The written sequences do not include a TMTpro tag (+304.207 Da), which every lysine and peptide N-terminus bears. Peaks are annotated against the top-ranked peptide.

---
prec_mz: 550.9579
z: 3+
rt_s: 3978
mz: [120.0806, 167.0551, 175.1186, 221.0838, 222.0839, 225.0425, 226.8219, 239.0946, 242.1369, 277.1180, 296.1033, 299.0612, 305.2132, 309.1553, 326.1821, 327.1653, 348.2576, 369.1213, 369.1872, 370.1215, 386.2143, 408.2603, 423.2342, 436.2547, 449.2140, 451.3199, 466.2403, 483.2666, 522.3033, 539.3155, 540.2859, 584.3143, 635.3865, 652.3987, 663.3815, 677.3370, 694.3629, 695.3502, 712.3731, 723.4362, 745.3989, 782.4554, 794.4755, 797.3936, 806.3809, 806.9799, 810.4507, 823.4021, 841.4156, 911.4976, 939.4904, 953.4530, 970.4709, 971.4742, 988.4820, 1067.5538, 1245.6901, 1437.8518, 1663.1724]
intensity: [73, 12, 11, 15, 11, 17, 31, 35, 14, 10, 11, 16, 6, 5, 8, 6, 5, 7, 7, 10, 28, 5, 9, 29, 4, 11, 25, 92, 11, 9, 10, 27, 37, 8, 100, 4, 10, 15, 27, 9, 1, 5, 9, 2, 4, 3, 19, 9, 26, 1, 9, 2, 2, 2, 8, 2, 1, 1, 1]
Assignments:
Imm-F: 120.0806
y1: 175.1186
y4++: 242.1369
internal FE: 277.1180
cleaved tag: 305.2132
internal PPN: 309.1553
internal QTP: 327.1653
y3-NH3: 369.1872
y3: 386.2143
a1: 408.2603
b1: 436.2547
y4-NH3: 466.2403
y4: 483.2666
a2: 522.3033
y5: 584.3143
a3: 635.3865
b3: 663.3815
y6-H2O: 694.3629
y6-NH3: 695.3502
y6: 712.3731
a4: 782.4554
b4: 810.4507
y7-H2O: 823.4021
y7: 841.4156
a5: 911.4976
b5: 939.4904
y8-H2O: 970.4709
y8-H2O isotope: 971.4742
y8: 988.4820
b6: 1067.5538
Best hit: MNIFEQTPPNR (very strong, 99%)
Mods: only the fixed ones
Precursor mass error: -0.1 ppm
Intensity explained: 70%
Bond coverage: 8 of 10
Neutral mass: 1649.852 Da
Order not fixed by the main ion series: N2-I3, P9-N10

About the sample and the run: Proteins were cut into peptides with trypsin. Recorded on Orbitrap Fusion Lumos.